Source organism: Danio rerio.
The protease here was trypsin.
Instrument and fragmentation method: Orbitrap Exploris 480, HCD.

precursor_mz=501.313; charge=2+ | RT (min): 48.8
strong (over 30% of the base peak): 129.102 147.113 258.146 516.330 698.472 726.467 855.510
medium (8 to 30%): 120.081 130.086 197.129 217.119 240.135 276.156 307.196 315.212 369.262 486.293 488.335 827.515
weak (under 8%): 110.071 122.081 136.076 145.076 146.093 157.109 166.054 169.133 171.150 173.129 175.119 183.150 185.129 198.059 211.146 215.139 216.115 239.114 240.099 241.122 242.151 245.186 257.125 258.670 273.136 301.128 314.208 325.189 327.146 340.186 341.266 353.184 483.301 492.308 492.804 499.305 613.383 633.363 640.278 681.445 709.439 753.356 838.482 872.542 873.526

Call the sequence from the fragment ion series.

For precursor m/z 501.313 and charge 2+: neutral mass 1000.611 Da.

For the y series, read from the C-terminus and start from water plus a proton (19.018):
y1 147.113: +128.095 = K
y2 276.156: +129.043 = E
y4 486.293: +210.137 = a gap that could be L/I + P
y5 633.363: +147.070 = F
End of the y ladder to MH+: 368.26 = an open gap

b series, read from the N-terminus, starting from a proton (1.007):
b? 369.262: +368.255 = an open gap
b? 516.330: +147.068 = F
b? 613.383: +97.053 = P
b? 726.467: +113.084 = L/I
b? 855.510: +129.043 = E
Remaining mass between the last b ion and MH+ - H2O: 128.10 = K

Partial sequence: [368.255]FPLEK. Any L could be I.

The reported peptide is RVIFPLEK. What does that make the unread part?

Gap 368.255 -> RVI (368.254)
Its calculated mass is 1000.607 Da, and the precursor gives 1000.611.

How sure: secure
Peak annotations: 516.330 [b4], 726.467 [b6], 855.510 [b7], 698.472 [a6], 147.113 [y1], 258.146 [y2-H2O], 129.102 [y1-H2O], 827.515 [a7], 130.086 [y1-NH3], 276.156 [y2], 120.081 [F immonium], 369.262 [b3], 486.293 [y4], 307.196 [b5++], 488.335 [a4], 340.186 [int(PLE)], 492.308 [prec-H2O++], 499.305 [b4-NH3], 183.150 [int(PL-CO)], 613.383 [b5], 633.363 [y5], 709.439 [b6-NH3], 211.146 [int(PL)], 838.482 [b7-NH3], 258.670 [b4++], 341.266 [a3]